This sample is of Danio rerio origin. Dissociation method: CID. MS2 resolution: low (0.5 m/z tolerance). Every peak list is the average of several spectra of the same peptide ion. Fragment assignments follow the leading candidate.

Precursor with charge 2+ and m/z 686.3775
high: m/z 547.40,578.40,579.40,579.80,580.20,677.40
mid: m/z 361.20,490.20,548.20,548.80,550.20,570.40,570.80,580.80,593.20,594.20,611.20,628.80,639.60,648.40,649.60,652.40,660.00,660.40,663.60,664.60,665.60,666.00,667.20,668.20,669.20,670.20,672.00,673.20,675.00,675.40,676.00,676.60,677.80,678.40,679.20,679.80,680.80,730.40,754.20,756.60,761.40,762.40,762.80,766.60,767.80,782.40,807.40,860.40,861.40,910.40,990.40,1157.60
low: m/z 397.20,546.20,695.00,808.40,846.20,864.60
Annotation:
- 361.20: y3+ +SVR
- 490.20: y4+ +E
- 547.40: y5+ +G
- 660.40: y6+ +I
- 761.40: y7+ +T
- 860.40: y8+ +V
- 1157.60: y11+ +PAE
- 579.80: y11++
- 807.40: b8-H2O+
- 677.40: parent-H2O++
- 762.40: y7+ iso1
Top hit: LTPAEVTIGESVR - 0.99
Formula: C59H102N16O21
Explained intensity: 29%